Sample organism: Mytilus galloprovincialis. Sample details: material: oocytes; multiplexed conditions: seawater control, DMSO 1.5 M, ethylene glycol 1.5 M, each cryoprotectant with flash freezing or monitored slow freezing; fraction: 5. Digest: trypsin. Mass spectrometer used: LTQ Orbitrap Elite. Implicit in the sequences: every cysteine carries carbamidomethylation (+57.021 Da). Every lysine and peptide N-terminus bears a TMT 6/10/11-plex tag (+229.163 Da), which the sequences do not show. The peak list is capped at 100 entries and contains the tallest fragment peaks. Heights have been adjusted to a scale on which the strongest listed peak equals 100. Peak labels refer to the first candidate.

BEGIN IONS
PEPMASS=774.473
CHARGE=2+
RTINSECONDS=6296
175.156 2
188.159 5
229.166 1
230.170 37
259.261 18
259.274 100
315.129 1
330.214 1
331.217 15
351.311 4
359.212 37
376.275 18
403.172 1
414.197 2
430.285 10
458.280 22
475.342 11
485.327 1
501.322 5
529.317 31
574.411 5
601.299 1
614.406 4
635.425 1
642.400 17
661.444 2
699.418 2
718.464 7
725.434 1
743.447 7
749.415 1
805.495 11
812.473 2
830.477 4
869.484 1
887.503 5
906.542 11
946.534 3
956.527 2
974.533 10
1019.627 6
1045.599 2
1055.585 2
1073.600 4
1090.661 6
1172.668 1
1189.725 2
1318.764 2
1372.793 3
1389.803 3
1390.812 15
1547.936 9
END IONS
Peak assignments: 230.170 intact tag | 359.212 b1 | 529.317 b3 | 458.280 b2 | 376.275 y1 | 642.400 b4 | 331.217 a1 | 475.342 y2 | 906.542 y7 | 805.495 y6 | 974.533 b8 | 430.285 a2 | 1547.936 precursor | 743.447 b5 | 718.464 y5 | 1019.627 y8 | 1090.661 y9 | 501.322 a3 | 887.503 b7 | 574.411 y3 | 614.406 a4 | 830.477 b6 | 1073.600 b9 | 946.534 a8 | 661.444 y4 | 956.527 b8-H2O | 1189.725 y10 | 812.473 b6-H2O | 1055.585 b9-H2O | 1045.599 a9 | 725.434 b5-H2O | 1172.668 b10 | 869.484 b7-H2O
Proposed sequence: EVALTSGSVVK 99%
Monoisotopic mass: 1546.9336 Da | Share of listed intensity explained: 65% | Backbone bonds with an ion: 10 of 10 | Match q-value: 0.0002 | Measured neutral mass: 1546.931 Da